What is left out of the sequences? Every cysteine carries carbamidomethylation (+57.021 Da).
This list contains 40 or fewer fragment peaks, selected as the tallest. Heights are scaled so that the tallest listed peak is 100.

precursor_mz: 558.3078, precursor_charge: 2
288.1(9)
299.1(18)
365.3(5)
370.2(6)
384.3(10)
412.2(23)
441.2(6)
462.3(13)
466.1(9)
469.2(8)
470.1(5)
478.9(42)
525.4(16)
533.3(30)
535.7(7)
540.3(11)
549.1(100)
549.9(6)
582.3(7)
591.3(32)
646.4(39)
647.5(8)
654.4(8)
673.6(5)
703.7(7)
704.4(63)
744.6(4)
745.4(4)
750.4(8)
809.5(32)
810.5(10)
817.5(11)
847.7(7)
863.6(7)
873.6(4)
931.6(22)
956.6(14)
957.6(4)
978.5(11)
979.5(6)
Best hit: AINIIEYNR[+10.0083]
Confidence in the match: 99%
Alternative assignments: none in contention
Mods: a heavy SILAC label on R9 | Formula: C43[13C]6H80N10[15N]4O15 | Monoisotopic mass: 1114.6010 Da | Backbone bonds with an ion: 3 of 8 | Protein: Acetyltransferase, GNAT family protein (NWMN_2468, A0A0H3KIZ5)
Ion assignments:
299.1 y2 or b3
384.3 a4
412.2 b4
462.3 y3
525.4 b5
549.1 precursor-18^2
591.3 y4
654.4 b6
704.4 y5
817.5 y6 or b7
931.6 y7 or b8

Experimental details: The sample was obtained from Staphylococcus aureus subsp. aureus str. Newman. Sample details: strain: Newman; material: cells; medium: chemically defined medium without methionine; treatment: methionine addition after methionine deprivation; dose: 10 mM methionine. Proteolysis: trypsin. MS2 resolution: low (0.5 m/z tolerance).